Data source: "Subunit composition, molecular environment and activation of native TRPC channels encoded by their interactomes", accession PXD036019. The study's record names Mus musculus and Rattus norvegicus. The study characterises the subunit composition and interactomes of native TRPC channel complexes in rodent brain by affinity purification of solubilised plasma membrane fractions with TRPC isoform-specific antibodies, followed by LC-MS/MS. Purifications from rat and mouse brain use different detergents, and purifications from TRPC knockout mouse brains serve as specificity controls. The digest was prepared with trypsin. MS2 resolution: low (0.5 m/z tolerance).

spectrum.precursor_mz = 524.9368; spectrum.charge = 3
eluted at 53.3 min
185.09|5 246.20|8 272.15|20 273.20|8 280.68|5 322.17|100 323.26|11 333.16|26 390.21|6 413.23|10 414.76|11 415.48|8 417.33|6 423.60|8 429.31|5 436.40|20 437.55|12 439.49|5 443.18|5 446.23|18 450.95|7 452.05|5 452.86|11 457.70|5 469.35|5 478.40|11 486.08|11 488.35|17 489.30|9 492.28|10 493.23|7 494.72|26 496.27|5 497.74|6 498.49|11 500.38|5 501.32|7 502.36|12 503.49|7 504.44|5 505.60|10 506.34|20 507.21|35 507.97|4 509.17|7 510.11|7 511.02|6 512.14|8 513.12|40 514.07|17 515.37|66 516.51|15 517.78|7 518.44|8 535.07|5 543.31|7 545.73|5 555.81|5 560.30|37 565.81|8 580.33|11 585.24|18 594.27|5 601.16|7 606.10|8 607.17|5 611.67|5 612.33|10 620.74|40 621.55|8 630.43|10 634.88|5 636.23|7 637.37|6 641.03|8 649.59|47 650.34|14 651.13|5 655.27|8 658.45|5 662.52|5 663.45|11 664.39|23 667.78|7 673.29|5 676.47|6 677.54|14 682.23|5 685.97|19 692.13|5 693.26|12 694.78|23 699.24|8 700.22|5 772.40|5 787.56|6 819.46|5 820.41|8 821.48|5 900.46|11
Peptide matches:
#1 ALEEAANSGGLNLSAR, probability 99%
Mods: none
Bond coverage: 10 of 15
Fragment ions:
246.20 y2 +AR
333.16 y3 +S
446.23 y4 +L
560.30 y5 +N
673.29 y6 +L
494.72 y10(2+)
565.81 y12(2+) +AA
630.43 y13(2+) +E
694.78 y14(2+) +E
185.09 b2 +AL
443.18 b4 +EE
585.24 b6 +AA
699.24 b7 +N
900.46 b10 +SGG
507.21 b11(2+) +L
620.74 b13(2+) +NL
664.39 b14(2+) +S
685.97 y14-H2O(2+)
682.23 b7-NH3
413.23 b9-H2O(2+)